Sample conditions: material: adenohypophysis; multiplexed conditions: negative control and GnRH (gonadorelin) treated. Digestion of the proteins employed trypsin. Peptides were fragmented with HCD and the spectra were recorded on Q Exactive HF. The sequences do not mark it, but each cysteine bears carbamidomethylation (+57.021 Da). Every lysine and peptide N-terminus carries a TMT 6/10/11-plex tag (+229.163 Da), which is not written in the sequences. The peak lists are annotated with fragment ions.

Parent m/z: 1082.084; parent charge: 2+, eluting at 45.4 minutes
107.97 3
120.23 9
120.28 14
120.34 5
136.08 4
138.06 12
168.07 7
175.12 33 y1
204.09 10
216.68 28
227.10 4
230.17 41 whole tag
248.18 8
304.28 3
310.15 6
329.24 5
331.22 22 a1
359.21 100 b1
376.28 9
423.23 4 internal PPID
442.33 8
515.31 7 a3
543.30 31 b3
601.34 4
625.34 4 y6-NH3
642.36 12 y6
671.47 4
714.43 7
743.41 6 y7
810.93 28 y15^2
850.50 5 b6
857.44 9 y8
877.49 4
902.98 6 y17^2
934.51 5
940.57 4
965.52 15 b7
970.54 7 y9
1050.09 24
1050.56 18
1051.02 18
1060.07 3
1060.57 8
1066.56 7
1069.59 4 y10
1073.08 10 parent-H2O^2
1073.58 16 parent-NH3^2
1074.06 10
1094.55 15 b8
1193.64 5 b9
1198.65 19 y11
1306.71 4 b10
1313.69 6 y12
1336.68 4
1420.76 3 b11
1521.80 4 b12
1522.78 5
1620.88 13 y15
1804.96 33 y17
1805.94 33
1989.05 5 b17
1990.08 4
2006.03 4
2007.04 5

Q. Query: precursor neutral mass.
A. Applying (m/z − 1.00728) × 2 yields 2162.153 Da.

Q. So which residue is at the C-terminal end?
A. Arginine, written R.

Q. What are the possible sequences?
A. EPSPPIDEVINTPGVVDR 99%

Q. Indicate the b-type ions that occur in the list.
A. b1, b3, b6, b7, b8, b9, b10, b11, b12 and b17.